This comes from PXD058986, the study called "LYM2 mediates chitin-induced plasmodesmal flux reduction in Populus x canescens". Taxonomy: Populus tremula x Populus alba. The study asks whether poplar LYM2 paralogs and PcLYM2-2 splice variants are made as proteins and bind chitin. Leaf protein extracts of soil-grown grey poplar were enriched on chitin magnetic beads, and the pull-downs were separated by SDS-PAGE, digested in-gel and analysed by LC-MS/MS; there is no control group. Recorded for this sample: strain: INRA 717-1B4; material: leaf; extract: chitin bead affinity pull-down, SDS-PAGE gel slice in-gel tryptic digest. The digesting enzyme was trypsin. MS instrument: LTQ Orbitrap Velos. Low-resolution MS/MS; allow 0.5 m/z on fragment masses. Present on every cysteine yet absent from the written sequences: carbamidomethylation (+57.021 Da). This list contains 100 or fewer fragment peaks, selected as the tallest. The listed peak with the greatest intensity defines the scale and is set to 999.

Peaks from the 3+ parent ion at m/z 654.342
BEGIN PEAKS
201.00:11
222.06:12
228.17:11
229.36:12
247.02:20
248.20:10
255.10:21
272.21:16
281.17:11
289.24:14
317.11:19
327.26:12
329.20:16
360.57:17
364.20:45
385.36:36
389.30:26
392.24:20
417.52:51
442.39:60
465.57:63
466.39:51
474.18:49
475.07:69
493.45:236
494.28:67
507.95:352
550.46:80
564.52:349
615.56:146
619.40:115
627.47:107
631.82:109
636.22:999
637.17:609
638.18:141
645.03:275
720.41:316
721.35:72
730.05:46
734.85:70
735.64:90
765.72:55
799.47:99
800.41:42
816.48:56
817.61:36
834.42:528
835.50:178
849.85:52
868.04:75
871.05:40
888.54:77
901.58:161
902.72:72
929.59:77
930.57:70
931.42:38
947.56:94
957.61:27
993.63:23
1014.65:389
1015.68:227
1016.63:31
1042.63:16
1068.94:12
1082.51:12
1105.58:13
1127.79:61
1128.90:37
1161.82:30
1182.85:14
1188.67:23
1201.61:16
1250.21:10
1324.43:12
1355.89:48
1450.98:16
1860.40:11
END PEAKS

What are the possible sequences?
VPGYGVLTNIINGGLECGK (0.85); or VPGYGVITNIINGGIECGK (0.15)

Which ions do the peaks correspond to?
364.20 y3 | 389.30 a4 | 442.39 b9-H2O++ | 493.45 y4 | 494.28 y4 isotope | 507.95 b10++ | 564.52 b11++ | 720.41 y7 | 721.35 y7 isotope | 799.47 b16++ | 816.48 y8-H2O | 817.61 y8-H2O isotope | 834.42 y8 | 835.50 y8 isotope | 901.58 b9 | 902.72 b9 isotope | 929.59 y9-H2O | 947.56 y9 | 1014.65 b10 | 1015.68 b10 isotope | 1127.79 b11 | 1128.90 b11 isotope | 1355.89 b14

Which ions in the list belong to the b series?
b9, b10, b11, b14 and b16.